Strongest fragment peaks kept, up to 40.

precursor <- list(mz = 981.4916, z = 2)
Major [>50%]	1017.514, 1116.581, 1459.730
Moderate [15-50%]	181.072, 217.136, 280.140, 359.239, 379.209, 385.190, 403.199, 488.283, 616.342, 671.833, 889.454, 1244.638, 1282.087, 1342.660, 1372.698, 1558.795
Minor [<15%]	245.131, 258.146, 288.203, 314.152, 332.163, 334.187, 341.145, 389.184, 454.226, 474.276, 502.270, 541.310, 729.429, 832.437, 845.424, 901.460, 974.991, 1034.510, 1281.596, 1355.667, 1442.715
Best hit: MLSAVSQQVQC(+57.02)IQEALR picked at isotope +1, probability 90%
Calculated monoisotopic mass: 1959.9870 Da
Share of listed intensity explained: 70%
Bond coverage: 14 of 16
Measured neutral mass: 1960.969 Da (M+1 peak)
Order not shown by the fragments: M1-L2, L16-R17
Annotated peaks: 1459.730 is y12, 1017.514 is y8, 1116.581 is y9, 1244.638 is y10, 889.454 is y7, 616.342 is y5, 385.190 is b4-H2O, 1372.698 is y11, 1558.795 is y13, 217.136 is a2, 359.239 is y3, 488.283 is y4, 403.199 is b4, 474.276 is a5, 314.152 is b3-H2O, 502.270 is b5, 1442.715 is y12-NH3, 245.131 is b2, 845.424 is b8, 729.429 is y6, 332.163 is b3, 258.146 is internal SAV, 1355.667 is y11-NH3, 288.203 is y2

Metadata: This one is from Homo sapiens. Cleavage enzyme: trypsin. Which fragmentation method? HCD.